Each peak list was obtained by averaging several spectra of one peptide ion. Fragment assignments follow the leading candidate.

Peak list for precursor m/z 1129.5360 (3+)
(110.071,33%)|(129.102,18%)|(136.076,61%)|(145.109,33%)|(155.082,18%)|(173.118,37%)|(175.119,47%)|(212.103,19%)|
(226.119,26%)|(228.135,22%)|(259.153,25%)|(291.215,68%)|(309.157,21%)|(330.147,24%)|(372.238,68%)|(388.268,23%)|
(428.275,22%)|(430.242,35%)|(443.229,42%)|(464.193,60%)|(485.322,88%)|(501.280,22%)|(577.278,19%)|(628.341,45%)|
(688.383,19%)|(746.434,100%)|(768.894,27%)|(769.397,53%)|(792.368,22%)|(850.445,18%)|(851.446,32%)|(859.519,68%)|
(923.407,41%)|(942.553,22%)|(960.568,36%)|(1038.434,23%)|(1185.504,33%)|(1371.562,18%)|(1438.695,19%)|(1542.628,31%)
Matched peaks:
cleaved tag: 145.109
int. PG: 155.082
y_1+: 175.119
int. PGA: 226.119
int. NI: 228.135
b_1+: 259.153
b_2+: 372.238
y_3+: 464.193
b_3+: 485.322
y_4+: 577.278
b_5+: 746.434
y_6+: 792.368
b_6+: 859.519
y_7+: 923.407
b_7-H2O+: 942.553
b_7+: 960.568
y_8+: 1038.434
y_9+: 1185.504
y_11+: 1371.562
y_13+: 1542.628
Sequences that fit:
  [+144.1021]-NIIFNITPSPGATTC[+57.0215]LGNGEFDMNTIC[+57.0215]ER - secure
PTMs: an iTRAQ 4-plex tag on the N-terminus, carbamidomethylation on C15 and carbamidomethylation on C27 | Formula: C141[13C]3H228N39[15N]O48S3 | Residues whose order the peaks leave open: F4-N5, P8-L16, G17-N18, G19-E20, N24-T25, C27-E28

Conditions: The biological material was derived from Plasmodium falciparum. Fragmentation method: HCD.